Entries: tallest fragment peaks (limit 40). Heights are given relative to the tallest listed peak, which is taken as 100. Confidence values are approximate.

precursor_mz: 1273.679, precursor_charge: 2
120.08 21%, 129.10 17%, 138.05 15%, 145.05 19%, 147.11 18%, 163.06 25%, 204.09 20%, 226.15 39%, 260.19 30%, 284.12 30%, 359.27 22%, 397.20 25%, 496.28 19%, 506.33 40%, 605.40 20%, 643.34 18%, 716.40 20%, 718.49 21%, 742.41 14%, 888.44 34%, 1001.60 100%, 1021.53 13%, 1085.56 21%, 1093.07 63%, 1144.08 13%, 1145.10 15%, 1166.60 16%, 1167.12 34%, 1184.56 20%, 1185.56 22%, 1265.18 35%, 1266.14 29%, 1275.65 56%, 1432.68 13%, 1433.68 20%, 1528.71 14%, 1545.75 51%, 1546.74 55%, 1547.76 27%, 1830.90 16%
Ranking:
  ITFPKEGDQTSNNIPADIVFVLK (very high)
PTMs: none
Bonds covered: 12 of 22
Protein: DnaJ homolog subfamily B member 1 (DNAJB1, P25685)
Taxon: Homo sapiens
Order not shown by the fragments: I1-T2, P4-E6, G7-D8, Q9-N13, P15-D17
Peak assignments: 120.08 (Imm-F) | 129.10 (y1-H2O) | 147.11 (y1) | 226.15 (int PK) | 260.19 (y2) | 284.12 (int PAD) | 359.27 (y3) | 397.20 (int IPAD) | 496.28 (int PADIV) | 506.33 (y4) | 605.40 (y5) | 643.34 (int PADIVF) | 716.40 (b6) | 718.49 (y6) | 888.44 (b8) | 1001.60 (y9) | 1093.07 (y20^2+) | 1144.08 (b21^2+) | 1166.60 (y21^2+) | 1265.18 (parent-NH3^2+) | 1432.68 (b13) | 1433.68 (b13 iso1) | 1528.71 (b14-NH3) | 1545.75 (b14)

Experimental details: Sample organism: Homo sapiens. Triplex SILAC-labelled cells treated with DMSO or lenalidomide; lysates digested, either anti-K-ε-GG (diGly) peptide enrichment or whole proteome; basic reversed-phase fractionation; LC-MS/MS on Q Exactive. Recorded for this sample: extract: whole proteome; method: triplex SILAC (light/medium/heavy), basic reversed-phase fractionation, Q Exactive; silac mix: light lenalidomide 1 uM, medium lenalidomide 10 uM, heavy DMSO; fraction: 20. enzyme=trypsin. Dissociation method: HCD.